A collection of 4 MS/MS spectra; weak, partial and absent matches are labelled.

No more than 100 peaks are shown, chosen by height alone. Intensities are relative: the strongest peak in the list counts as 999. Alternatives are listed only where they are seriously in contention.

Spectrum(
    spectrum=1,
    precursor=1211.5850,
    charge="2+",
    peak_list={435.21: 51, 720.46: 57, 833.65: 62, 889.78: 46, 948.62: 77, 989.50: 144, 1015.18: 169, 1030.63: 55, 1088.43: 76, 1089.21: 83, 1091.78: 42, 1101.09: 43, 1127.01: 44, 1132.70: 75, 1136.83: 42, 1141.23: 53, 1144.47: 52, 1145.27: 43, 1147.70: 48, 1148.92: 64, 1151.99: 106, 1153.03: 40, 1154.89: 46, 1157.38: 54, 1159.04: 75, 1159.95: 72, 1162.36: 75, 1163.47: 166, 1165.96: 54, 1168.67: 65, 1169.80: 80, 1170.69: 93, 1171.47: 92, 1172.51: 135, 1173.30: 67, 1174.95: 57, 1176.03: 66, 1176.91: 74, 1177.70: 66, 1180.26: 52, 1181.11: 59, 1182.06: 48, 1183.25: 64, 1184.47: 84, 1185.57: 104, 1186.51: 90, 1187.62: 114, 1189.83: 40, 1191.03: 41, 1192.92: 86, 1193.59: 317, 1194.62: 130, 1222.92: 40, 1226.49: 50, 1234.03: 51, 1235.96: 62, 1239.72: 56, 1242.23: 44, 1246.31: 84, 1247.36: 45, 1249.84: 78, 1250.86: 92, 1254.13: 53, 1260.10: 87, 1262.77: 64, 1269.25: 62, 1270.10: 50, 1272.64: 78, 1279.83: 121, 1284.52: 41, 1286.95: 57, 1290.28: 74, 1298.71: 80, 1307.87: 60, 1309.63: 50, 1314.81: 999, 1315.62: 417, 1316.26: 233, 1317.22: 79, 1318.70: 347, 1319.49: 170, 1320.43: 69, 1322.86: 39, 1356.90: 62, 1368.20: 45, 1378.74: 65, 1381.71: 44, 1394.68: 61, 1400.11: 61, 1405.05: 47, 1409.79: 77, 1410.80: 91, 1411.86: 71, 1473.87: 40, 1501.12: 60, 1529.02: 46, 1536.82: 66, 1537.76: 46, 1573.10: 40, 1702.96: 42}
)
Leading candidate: VFFPYTMSAVM[Oxidation]LADLGLDPYR - good
Chemical formula: C113H168N24O31S2; Protein's organism: Chlamydomonas reinhardtii
Peaks accounted for:
mz,ion
435.21,y3
720.46,y6
833.65,y7
948.62,y8
1015.18,y18²⁺
1132.70,y10
1272.64,b11-H2O
1279.83,y11
1378.74,y12
1536.82,y14
1537.76,y14 M+1
1702.96,b15

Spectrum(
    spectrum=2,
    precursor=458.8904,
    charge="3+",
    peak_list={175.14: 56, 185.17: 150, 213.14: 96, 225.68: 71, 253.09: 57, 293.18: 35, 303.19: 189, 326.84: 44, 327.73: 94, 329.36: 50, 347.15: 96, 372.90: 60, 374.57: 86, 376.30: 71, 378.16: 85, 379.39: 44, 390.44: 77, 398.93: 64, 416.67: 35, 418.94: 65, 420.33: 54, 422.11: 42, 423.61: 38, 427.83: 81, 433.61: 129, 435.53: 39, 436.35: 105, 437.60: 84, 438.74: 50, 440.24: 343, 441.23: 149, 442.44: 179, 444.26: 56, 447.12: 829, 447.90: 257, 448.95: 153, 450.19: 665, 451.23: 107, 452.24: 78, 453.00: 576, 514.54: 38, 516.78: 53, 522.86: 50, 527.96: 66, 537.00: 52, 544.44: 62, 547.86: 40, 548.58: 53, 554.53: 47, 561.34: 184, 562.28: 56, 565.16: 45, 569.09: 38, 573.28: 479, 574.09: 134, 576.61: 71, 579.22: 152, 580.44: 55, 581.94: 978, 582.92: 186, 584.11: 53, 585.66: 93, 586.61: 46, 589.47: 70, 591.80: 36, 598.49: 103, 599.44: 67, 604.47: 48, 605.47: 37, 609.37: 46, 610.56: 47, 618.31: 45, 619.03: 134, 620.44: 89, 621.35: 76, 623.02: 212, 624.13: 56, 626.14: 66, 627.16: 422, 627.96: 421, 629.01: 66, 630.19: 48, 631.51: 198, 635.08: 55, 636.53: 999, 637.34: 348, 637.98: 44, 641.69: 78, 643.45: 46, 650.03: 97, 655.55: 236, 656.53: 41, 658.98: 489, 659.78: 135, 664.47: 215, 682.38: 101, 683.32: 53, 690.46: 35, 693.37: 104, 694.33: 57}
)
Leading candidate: unknown

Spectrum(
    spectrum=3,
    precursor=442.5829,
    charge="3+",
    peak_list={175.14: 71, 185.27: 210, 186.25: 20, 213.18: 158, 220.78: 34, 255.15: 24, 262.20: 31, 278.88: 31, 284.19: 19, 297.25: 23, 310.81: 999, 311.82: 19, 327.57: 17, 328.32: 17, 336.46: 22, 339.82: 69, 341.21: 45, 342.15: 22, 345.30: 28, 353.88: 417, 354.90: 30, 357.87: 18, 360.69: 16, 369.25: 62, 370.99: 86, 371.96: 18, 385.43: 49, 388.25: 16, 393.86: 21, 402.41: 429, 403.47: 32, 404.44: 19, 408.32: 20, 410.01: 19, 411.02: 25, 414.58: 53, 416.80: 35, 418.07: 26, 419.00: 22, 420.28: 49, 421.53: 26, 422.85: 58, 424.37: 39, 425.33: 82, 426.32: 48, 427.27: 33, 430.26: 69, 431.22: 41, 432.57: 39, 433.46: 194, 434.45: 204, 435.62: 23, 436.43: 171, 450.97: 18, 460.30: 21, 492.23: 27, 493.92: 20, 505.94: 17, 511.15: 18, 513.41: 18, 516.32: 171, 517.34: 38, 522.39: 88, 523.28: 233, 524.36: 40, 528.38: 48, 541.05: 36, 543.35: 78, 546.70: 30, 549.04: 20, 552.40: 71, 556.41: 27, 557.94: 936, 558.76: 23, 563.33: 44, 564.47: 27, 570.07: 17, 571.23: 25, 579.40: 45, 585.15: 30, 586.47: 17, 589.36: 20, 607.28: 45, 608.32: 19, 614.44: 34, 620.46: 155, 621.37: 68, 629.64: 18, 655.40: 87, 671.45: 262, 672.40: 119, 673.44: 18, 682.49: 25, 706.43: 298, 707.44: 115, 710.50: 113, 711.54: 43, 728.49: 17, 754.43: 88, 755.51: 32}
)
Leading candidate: not identified

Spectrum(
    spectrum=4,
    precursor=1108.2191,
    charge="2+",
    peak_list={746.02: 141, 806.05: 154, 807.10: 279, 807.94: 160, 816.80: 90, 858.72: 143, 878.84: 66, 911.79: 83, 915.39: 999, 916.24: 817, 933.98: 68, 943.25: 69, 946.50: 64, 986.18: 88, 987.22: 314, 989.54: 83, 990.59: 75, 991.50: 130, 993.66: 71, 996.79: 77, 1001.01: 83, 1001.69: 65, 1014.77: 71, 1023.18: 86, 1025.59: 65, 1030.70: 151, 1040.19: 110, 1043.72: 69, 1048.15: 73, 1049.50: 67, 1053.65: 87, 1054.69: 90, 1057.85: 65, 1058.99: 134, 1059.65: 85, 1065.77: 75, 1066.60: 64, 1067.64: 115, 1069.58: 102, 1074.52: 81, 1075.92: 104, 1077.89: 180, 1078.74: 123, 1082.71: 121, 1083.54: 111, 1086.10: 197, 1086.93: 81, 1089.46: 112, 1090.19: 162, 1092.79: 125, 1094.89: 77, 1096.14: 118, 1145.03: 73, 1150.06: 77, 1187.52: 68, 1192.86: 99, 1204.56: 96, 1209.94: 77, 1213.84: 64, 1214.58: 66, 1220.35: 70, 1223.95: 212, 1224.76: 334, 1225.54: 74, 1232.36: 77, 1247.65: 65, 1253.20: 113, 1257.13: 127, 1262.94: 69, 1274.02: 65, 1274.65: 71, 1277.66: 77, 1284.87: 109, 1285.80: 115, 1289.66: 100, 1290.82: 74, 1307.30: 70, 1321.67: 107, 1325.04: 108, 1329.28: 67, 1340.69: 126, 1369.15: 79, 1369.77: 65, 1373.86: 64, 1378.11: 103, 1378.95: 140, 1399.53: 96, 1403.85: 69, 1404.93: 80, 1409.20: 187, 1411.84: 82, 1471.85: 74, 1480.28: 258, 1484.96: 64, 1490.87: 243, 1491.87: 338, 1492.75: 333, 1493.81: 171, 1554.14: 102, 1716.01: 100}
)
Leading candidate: none found

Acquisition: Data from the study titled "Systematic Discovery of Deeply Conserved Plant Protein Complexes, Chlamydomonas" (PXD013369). The sample was sourced from Chlamydomonas reinhardtii. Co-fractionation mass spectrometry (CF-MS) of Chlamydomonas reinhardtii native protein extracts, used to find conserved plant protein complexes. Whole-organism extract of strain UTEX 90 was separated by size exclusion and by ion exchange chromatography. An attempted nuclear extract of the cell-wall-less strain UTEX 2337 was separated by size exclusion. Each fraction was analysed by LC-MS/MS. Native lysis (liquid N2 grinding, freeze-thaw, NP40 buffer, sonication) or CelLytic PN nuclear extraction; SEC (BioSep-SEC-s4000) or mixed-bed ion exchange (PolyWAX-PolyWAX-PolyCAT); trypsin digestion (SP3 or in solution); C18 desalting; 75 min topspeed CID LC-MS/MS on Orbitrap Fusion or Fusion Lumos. Conditions of this sample: run type: fraction series; strain: UTEX 2337 (cell wall-less); material: whole cells; extract: nuclear extract (CelLytic PN kit); method: size exclusion fractionation (BioSep-SEC-s4000), Orbitrap Fusion; fraction: 34. Proteolysis was carried out with trypsin. The fragment scans are low resolution (about ±0.5 m/z).